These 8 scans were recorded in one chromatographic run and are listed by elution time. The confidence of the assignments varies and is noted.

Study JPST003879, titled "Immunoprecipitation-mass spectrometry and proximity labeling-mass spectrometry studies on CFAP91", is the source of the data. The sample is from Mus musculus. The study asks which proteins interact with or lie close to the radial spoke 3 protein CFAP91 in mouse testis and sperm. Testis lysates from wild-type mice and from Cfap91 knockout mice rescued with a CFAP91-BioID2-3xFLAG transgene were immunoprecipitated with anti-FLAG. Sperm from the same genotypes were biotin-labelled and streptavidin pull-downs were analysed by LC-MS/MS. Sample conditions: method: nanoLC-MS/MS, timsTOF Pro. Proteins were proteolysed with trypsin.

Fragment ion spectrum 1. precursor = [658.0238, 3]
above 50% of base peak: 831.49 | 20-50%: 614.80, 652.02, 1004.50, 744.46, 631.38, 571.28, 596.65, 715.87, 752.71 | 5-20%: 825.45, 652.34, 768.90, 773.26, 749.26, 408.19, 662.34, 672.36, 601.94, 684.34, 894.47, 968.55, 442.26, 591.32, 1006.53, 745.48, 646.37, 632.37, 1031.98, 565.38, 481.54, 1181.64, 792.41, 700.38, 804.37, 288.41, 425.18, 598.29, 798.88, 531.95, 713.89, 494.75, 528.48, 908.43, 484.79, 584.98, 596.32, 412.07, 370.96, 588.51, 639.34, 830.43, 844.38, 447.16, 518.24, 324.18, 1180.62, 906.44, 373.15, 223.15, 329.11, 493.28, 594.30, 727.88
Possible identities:
1) KH(+57.02)LEINPDHSIIETLR (0.40)
2) (+57.02)-KHLEINPDHSIIETLR (0.25)
3) K(+57.02)HLEINPDHSIIETLR (0.10)
The site of the modification is ambiguous.
Measured neutral mass: 1971.050 Da
Matched peaks (top candidate): y5+ (631.38), y6+ +I (744.46), y7+ +S (831.49), y8+ +H (968.55), y8++ (484.79), y10+ +PD (1180.62), y13++ +EIN (768.90), y14++ +L (825.45), b8+ (1004.50), b9++ +H (571.28), b10++ +S (614.80), b12++ +II (727.88), b13++ +E (792.41), b11-H2O++ (662.34), prec-H2O+++ (652.02), prec-NH3+++ (652.34)

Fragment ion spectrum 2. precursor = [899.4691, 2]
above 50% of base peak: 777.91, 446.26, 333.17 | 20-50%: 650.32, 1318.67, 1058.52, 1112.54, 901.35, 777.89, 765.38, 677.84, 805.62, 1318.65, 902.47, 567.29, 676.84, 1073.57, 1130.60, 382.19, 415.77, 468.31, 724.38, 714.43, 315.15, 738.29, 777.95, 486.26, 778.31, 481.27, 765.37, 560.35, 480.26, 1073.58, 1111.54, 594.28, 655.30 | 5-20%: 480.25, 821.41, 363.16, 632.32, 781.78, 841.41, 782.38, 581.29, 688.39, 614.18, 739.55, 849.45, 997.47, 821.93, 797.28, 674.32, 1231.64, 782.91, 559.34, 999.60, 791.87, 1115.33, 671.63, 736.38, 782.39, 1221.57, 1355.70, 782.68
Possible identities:
1) (+57.02)-VSHVSTGGGASLELLEGK (0.75)
Measured neutral mass: 1796.924 Da
Matched peaks: y4+ (446.26), y5+ +L (559.34), y6+ +E (688.39), y11+ (1073.58), y12+ +G (1130.60), y13+ +T (1231.64), y14+ +S (1318.67), y16++ +HV (777.91), y17++ +S (821.41), b4+ (480.26), b5+ +S (567.29), b8+ +TGG (782.38), b11+ +GAS (997.47), b14++ +LEL (676.84), b6-H2O+ (650.32), b13-H2O+ (1221.57), b15-H2O++ (724.38)

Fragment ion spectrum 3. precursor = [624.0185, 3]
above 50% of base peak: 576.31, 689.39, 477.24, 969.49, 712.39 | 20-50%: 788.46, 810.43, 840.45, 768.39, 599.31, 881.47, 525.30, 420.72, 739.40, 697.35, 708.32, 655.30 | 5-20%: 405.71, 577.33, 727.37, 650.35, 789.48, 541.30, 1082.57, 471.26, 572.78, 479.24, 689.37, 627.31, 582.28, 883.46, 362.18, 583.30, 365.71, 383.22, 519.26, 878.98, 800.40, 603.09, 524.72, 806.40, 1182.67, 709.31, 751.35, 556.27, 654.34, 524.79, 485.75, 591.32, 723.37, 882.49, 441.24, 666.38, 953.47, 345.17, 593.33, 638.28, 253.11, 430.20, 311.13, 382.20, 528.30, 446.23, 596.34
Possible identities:
1) (+57.02)-LDKGQIQEIVLVGGSTR (0.50)
2) LD(+57.02)KGQIQEIVLVGGSTR (0.15)
3) LDK(+57.02)GQIQEIVLVGGSTR (0.10)
The site of the modification is ambiguous.
Measured neutral mass: 1869.034 Da
Matched peaks (top candidate): y5+ (477.24), y6+ +V (576.31), y7+ +L (689.39), y8+ +V (788.46), b4+ (471.26), b5+ +Q (599.31), b6+ +I (712.39), b7+ +Q (840.45), b8+ +E (969.49), b9+ +I (1082.57), b10++ +V (591.32), b5-NH3+ (582.28)

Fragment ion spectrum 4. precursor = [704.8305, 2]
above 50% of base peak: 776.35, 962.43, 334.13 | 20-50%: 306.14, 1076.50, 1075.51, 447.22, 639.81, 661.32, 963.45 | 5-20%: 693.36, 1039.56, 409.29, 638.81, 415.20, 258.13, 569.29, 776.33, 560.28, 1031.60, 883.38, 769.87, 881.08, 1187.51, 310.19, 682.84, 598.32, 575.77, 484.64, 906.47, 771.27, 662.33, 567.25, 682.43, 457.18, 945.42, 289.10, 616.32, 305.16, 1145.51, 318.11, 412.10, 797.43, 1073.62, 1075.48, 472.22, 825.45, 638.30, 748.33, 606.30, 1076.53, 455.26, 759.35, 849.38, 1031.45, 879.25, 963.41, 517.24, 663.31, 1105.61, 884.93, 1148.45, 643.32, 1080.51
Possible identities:
1) (+57.02)-FEIWDTAGQER (0.65)
2) FE(+57.02)IWDTAGQER (0.05)
The site of the modification is ambiguous.
Measured neutral mass: 1407.646 Da
Matched peaks (top candidate): y5+ (560.28), y6+ +T (661.32), y7+ +D (776.35), y8+ +W (962.43), y9+ +I (1075.51), b3+ +(+57.02)-FEI (447.22), b5+ +WD (748.33), b6+ +T (849.38), y4-NH3+ (472.22), y6-H2O+ (643.32), y10-NH3+ (1187.51)

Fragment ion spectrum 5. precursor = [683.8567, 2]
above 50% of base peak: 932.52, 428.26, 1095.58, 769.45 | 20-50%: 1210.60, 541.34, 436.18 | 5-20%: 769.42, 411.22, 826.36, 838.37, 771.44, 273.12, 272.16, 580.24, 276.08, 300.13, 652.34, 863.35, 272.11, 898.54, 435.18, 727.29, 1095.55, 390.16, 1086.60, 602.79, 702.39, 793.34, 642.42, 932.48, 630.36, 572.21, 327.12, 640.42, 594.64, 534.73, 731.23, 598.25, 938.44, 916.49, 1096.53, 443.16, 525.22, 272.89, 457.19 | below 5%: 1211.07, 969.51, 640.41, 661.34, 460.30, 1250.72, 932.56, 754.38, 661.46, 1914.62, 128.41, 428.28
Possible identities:
1) (+57.02)-VDYYEVLGVPR (0.85)
Formula: C63H95N15O19
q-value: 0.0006
From protein: DnaJ homolog subfamily B member 3 (Dnajb3, O35723)
Residues: 2-12
Measured neutral mass: 1365.699 Da
Order taken from the database: G8-V9, P10-R11
Matched peaks: y4+ (428.26), y5+ +L (541.34), y6+ +V (640.41), y7+ +E (769.45), y8+ +Y (932.52), y9+ +Y (1095.58), y10+ +D (1210.60), b3+ +(+57.02)-VDY (435.18), b4+ +Y (598.25), b5+ +E (727.29), b6+ +V (826.36), b9+ +LGV (1095.55), b4-H2O+ (580.24)

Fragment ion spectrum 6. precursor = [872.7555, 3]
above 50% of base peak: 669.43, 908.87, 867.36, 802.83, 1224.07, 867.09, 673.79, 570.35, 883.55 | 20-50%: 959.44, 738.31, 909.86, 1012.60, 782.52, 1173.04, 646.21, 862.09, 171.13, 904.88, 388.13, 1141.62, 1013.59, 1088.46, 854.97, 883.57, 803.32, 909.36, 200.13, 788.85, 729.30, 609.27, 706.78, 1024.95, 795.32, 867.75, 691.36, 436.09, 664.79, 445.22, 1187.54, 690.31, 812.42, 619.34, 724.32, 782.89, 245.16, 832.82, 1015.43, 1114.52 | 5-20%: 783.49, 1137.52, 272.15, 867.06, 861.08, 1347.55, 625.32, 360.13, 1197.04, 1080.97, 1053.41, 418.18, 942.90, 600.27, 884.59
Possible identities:
1) (+57.02)-LTDTERGEEEEEEETLVNIVPK (0.60)
Measured neutral mass: 2615.245 Da
Matched peaks: y5+ (570.35), y6+ +V (669.43), y7+ +L (782.52), y8+ +T (883.55), y9+ +E (1012.60), y10+ +E (1141.62), y20++ (1173.04), b8+ (959.44), b10++ +EE (609.27), b11++ +E (673.79), b12++ +E (738.31), b13++ +E (802.83), b14++ +E (867.36), b18++ (1080.97), b19++ +I (1137.52), y12-H2O++ (691.36), b10-H2O++ (600.27), b11-H2O++ (664.79), b12-H2O++ (729.30), b15-H2O++ (908.87), b15-NH3++ (909.36), b17-NH3++ (1015.43), prec-NH3+++ (867.09), b15-NH3++ M+1 (909.86)

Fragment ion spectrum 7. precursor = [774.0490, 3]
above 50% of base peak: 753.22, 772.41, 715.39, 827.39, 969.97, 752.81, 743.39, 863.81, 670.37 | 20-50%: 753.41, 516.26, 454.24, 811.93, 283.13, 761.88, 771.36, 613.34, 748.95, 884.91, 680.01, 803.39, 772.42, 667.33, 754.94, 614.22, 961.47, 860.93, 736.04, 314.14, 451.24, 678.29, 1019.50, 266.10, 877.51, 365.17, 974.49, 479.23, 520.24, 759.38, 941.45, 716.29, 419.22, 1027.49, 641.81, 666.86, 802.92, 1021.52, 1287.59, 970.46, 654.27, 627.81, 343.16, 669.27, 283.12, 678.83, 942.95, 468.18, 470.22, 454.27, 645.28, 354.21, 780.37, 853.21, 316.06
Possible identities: unassigned
Measured neutral mass: 2319.125 Da

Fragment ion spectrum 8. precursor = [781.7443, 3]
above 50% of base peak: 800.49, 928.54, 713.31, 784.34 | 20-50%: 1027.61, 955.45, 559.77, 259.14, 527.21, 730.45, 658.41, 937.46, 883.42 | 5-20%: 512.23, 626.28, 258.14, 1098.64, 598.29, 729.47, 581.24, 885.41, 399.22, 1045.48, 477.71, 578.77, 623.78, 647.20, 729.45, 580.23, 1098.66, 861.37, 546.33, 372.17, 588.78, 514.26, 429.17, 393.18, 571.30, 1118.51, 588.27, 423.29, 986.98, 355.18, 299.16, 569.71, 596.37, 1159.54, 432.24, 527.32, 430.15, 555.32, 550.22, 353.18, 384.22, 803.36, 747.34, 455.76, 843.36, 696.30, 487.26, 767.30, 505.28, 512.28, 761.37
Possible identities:
1) (+57.02)-SINPDEAVAYGAAVQAAILIGDK (0.35)
Measured neutral mass: 2342.211 Da
Matched peaks: y4+ (432.24), y6+ +IL (658.41), y7+ +A (729.45), y8+ +A (800.49), y9+ +Q (928.54), y10+ +V (1027.61), y11+ +A (1098.66), b6+ (713.31), b7+ +A (784.34), b8+ +V (883.42), y5-H2O+ (527.32), internal-QAAI (384.22), internal-LIGD (399.22)